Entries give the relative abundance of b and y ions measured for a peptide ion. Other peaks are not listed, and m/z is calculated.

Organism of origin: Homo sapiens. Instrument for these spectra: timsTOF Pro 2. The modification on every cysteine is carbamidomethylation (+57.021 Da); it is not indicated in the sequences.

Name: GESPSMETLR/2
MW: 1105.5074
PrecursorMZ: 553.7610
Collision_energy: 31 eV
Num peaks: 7
274.103 65 b3
389.251 53 y3
518.293 95 y4
649.334 19 y5
736.366 85 y6
833.419 100 y7
920.451 89 y8

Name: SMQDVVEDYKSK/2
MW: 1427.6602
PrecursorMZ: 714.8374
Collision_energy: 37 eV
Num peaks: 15
234.145 64 y2
347.138 16 b3
362.240 35 y3
462.165 49 b4
525.303 40 y4
561.234 61 b5
640.330 39 y5
660.302 34 b6
769.373 100 y6
868.441 75 y7
904.372 13 b8
967.509 100 y8
1067.435 33 b9
1082.536 52 y9
1210.595 30 y10

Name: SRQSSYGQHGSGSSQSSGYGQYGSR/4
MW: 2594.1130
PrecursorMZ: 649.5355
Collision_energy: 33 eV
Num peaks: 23
319.172 62 y3
415.693 48 y7++
444.204 68 y8++
482.236 88 y4
544.747 38 b10++
546.263 29 b5
610.294 14 y5
616.774 48 b12++
660.290 40 b13++
667.316 73 y6
703.806 100 b14++
709.326 36 b6
767.835 44 b15++
811.351 31 b16++
830.379 19 y7
883.378 54 b18++
887.401 71 y8
894.406 54 b8
974.433 31 y9
1025.436 16 y20++
1031.465 31 b9
1061.465 24 y10
1112.468 40 y22++

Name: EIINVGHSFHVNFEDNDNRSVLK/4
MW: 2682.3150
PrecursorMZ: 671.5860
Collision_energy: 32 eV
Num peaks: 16
260.197 32 y2
473.259 100 y8++
567.788 77 b10++
617.322 47 b11++
716.441 57 y6
725.850 67 y12++
763.410 10 b7
917.448 74 y15++
945.511 27 y8
1058.004 57 y18++
1107.538 41 y19++
1164.559 23 y20++
1189.581 52 y10
1212.570 36 b21++
1336.649 48 y11
1450.692 52 y12

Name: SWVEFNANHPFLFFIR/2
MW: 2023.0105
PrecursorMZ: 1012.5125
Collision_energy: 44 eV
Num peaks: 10
274.119 100 b2
502.230 79 b4
582.340 92 y4
649.298 72 b5
695.424 28 y5
842.492 86 y6
939.545 55 y7
948.421 41 b8
1076.604 55 y8
1190.647 31 y9

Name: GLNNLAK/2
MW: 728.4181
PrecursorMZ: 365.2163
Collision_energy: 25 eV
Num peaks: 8
218.150 26 y2
331.234 47 y3
399.199 19 b4
445.277 100 y4
512.283 8 b5
559.320 7 y5
583.320 9 b6
672.404 25 y6

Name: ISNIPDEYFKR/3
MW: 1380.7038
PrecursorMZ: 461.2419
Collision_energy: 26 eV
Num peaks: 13
307.176 73 y4++
315.166 51 b3
371.698 64 y5++
429.211 93 y6++
450.282 64 y3
477.738 97 y7++
534.280 87 y8++
613.346 60 y4
634.817 32 y10++
742.388 100 y5
857.415 99 y6
954.468 90 y7
1067.552 22 y8

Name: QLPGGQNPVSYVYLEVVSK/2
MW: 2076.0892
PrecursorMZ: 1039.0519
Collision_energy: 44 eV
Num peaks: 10
234.145 78 y2
333.213 30 y3
432.282 56 y4
561.324 64 y5
581.304 59 b6
695.347 61 b7
792.400 29 b8
837.472 100 y7
891.468 39 b9
1099.603 24 y9

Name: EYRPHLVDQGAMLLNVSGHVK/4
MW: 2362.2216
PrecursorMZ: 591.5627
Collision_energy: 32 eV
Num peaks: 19
398.709 63 b6++
505.756 100 b8++
527.294 56 y5
569.786 55 b9++
598.296 70 b10++
626.362 74 y6
633.815 43 b11++
683.326 70 b5
699.335 50 b12++
740.405 62 y7
755.877 45 b13++
796.410 39 b6
853.489 43 y8
895.478 17 b7
966.573 8 y9
1010.505 21 b8
1266.623 37 b11
1397.663 17 b12
1510.747 7 b13

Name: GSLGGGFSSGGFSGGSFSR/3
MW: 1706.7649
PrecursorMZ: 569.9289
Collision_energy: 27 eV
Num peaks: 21
315.166 57 b4
349.167 80 y7++
422.701 32 y8++
429.209 38 b6
479.723 24 y10++
496.251 47 y4
553.273 73 y5
566.755 49 y12++
610.294 63 y6
640.289 41 y13++
668.799 53 y14++
697.310 57 y15++
697.326 100 y7
725.821 51 y16++
750.342 32 b9
844.395 43 y8
864.385 59 b11
958.438 13 y10
1011.453 53 b12
1045.470 21 y11
1132.502 33 y12

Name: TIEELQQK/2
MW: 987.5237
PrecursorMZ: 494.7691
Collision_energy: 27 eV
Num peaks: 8
344.182 27 b3
403.230 6 y3
516.314 17 y4
586.308 11 b5
645.357 33 y5
714.367 14 b6
774.399 100 y6
887.483 5 y7

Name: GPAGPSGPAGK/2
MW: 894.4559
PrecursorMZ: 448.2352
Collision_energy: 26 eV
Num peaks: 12
275.171 36 y3
283.140 44 b4
372.224 44 y4
380.193 27 b5
429.246 91 y5
467.225 25 b6
516.278 58 y6
613.330 100 y7
670.352 49 y8
692.336 32 b9
741.389 82 y9
749.358 19 b10

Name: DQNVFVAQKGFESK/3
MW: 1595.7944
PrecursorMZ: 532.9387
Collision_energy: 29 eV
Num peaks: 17
244.093 90 b2
358.136 80 b3
412.219 84 y7++
497.272 87 y9++
510.256 25 y4
567.277 97 y5
570.806 100 y10++
604.273 11 b5
620.340 71 y11++
677.362 72 y12++
682.336 57 b12++
695.372 69 y6
703.341 69 b6
823.431 45 y7
894.468 51 y8
993.536 28 y9
1140.605 39 y10

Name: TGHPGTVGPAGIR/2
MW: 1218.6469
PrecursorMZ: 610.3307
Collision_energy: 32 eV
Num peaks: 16
296.135 7 b3
345.224 6 y3
393.188 4 b4
450.210 3 b5
513.314 7 y5
551.257 9 b6
570.336 14 y6
650.326 5 b7
669.404 3 y7
707.347 4 b8
770.452 4 y8
827.473 19 y9
875.437 6 b10
924.526 100 y10
932.458 6 b11
1045.542 9 b12